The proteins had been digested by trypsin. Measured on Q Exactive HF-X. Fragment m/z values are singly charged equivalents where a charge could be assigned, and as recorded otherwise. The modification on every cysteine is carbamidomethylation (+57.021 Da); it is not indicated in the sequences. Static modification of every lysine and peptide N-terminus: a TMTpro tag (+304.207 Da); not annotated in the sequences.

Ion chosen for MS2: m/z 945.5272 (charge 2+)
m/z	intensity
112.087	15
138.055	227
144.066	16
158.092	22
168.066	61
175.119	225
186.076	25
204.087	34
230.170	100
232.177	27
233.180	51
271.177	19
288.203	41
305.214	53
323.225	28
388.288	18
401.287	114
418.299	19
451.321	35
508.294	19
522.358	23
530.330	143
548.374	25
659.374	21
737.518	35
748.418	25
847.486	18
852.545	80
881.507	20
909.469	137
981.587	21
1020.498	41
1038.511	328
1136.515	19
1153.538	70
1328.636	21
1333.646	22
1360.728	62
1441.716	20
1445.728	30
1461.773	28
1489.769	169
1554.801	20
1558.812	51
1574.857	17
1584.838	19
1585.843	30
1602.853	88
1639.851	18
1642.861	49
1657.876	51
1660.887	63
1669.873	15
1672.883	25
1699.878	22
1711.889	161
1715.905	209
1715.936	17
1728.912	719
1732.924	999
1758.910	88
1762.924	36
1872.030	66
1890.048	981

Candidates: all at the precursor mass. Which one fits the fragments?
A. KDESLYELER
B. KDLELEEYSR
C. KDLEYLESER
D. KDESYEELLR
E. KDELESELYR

(D)
Matched b and y ions: 8 for A, 6 for B, 6 for C, 15 for D and 8 for E.

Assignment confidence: near certain
Peak identities: 112.087 = imm R-NH3, 158.092 = y1-NH3, 175.119 = y1, 271.177 = y2-NH3, 288.203 = y2, 305.214 = cleaved tag, 401.287 = y3, 530.330 = y4, 659.374 = y5, 737.518 = b1, 852.545 = b2, 909.469 = y7, 981.587 = b3, 1020.498 = y8-H2O, 1038.511 = y8, 1136.515 = y9-NH3, 1153.538 = y9, 1360.728 = b6, 1461.773 = a7, 1489.769 = b7, 1574.857 = a8, 1584.838 = b8-H2O, 1585.843 = b8-H2O 13C, 1602.853 = b8, 1715.936 = b9, 1890.048 = precursor